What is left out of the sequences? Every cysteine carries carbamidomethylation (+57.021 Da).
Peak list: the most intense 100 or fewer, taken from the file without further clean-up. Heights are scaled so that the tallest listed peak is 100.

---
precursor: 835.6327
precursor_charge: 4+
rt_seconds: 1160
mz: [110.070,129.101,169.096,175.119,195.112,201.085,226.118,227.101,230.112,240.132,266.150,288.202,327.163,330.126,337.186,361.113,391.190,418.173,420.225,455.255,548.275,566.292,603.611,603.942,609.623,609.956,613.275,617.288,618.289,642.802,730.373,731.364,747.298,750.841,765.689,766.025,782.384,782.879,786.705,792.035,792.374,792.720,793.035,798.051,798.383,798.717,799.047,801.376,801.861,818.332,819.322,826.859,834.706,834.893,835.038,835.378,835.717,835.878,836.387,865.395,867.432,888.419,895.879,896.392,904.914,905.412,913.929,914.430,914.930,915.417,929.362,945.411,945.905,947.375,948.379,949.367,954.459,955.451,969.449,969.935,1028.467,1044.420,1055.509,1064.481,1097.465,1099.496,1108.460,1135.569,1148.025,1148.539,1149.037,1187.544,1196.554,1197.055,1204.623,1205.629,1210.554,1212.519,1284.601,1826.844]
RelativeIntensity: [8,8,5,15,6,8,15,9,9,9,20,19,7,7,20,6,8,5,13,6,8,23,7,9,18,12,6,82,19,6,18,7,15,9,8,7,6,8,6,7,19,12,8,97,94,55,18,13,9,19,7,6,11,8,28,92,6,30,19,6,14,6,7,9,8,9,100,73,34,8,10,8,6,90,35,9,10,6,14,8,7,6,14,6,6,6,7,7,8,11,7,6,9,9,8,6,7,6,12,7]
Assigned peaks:
imm. H: 110.070
int(PA): 169.096
y1: 175.119
int(PP): 195.112
int(EA): 201.085
int(QP): 226.118
int(EP): 227.101
int(TQ): 230.112
int(PAA): 240.132
int(PPA): 266.150
int(TQP): 327.163
int(EAE): 330.126
int(PPAA): 337.186
int(CEA): 361.113
y3: 391.190
b3: 418.173
int(PPAATQ): 566.292
y16^3: 609.623
y16^3 isotope: 609.956
y5: 617.288
y5 isotope: 618.289
y11^2: 642.802
y6: 730.373
b6: 747.298
y13^2: 750.841
y21^3: 765.689
y21^3 isotope: 766.025
y14-18^2: 792.374
y22^3: 798.051
y22^3 isotope: 798.383
y22^3 2nd isotope: 798.717
y22^3 3rd isotope: 799.047
y14^2: 801.376
b7: 818.332
prec^4: 835.378
y15^2: 865.395
y7: 867.432
y16-18^2: 904.914
y16-18^2 isotope: 905.412
y16^2: 913.929
y16^2 isotope: 914.430
y16^2 2nd isotope: 914.930
b8-18: 929.362
b8: 947.375
b8 isotope: 948.379
y8: 954.459
y17-17^2: 969.449
y18^2: 1028.467
b9: 1044.420
y9: 1055.509
y20^2: 1099.496
y21^2: 1148.025
y22-18^2: 1187.544
y22^2: 1196.554
y22^2 isotope: 1197.055
b11: 1212.519
y11: 1284.601
y16: 1826.844
Proposed peptides:
- KCEAEEAEPPAATQPQTSETQTSHLPESER via the M+1 peak 0.90
Modifications: only the fixed ones
Elemental formula: C136H216N40O56S
Calculated mass: 3337.5005 Da
Bonds covered: 20 of 29
Protein match: Apoptotic chromatin condensation inducer in the nucleus (ACIN1, Q9UKV3)
Observed mass: 3338.502 Da (M+1 peak)

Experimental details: The sample was taken from Homo sapiens. Sample details: material: primary proximal tubular epithelial cells; method: SILAC spike-in (heavy reference), Q Exactive. Method used for fragmentation: HCD.